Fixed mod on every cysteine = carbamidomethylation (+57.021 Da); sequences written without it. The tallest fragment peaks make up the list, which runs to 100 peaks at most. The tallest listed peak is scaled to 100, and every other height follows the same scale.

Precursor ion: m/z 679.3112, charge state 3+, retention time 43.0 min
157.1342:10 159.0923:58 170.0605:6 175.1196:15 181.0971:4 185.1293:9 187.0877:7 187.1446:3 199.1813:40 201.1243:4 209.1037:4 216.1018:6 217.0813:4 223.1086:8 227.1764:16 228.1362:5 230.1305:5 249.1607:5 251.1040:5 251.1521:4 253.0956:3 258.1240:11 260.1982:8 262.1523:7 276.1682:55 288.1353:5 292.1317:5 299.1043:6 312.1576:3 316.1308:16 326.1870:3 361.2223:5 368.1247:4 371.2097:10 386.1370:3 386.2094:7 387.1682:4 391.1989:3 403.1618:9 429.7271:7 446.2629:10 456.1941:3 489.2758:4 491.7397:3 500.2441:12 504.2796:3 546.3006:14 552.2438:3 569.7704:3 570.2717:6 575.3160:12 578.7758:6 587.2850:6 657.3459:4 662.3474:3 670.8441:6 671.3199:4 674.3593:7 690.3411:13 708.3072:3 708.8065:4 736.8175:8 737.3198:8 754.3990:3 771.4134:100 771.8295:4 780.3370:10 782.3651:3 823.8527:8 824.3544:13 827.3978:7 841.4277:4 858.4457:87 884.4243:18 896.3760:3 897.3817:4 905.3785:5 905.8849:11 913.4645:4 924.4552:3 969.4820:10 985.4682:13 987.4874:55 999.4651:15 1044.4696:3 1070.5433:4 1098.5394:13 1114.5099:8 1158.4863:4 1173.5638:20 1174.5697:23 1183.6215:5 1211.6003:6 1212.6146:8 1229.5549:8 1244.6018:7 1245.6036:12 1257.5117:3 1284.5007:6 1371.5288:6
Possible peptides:
- LLYSSGGEDETGHDALDTR (secure, 99%)
Calculated mass: 2034.9130 Da; Precursor mass error: -0.6 ppm; Protein match: Disintegrin and metalloproteinase domain-containing protein 22 isoform X1 (ADAM22, A0A6J2BD20); Species: Zalophus californianus; Observed mass: 2034.912 Da
Assigned peaks: 175.1196 [y(1)] | 199.1813 [a(2)] | 227.1764 [b(2)] | 276.1682 [y(2)] | 391.1989 [y(3)] | 504.2796 [y(4)] | 546.3006 [b(5)-H2O] | 575.3160 [y(5)] | 690.3411 [y(6)] | 708.3072 [y(13) 2+] | 708.8065 [y(13) 2+ M+1] | 736.8175 [y(14) 2+] | 737.3198 [y(14) 2+ M+1] | 771.8295 [y(15)-NH3 2+] | 780.3370 [y(15) 2+] | 823.8527 [y(16) 2+] | 824.3544 [y(16) 2+ M+1] | 827.3978 [y(7)] | 884.4243 [y(8)] | 896.3760 [y(17)-H2O 2+] | 905.3785 [y(17) 2+] | 905.8849 [y(17) 2+ M+1] | 985.4682 [y(9)] | 1114.5099 [y(10)] | 1229.5549 [y(11)]

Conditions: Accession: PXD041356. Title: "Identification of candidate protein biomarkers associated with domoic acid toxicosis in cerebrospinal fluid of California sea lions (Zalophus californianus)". Species sampled: Zalophus californianus. Proteomics of cerebrospinal fluid from stranded California sea lions to find candidate biomarkers of domoic acid toxicosis. Animals were grouped as acute toxicosis (n=8), chronic toxicosis (n=19) or no toxicosis (n=13), with 40 post-mortem CSF samples analysed label-free. Sample details: material: cerebrospinal fluid; setting: stranded animals in rehabilitation, collected post-mortem. enzyme=trypsin. Mass spectrometer used: Orbitrap Fusion Lumos.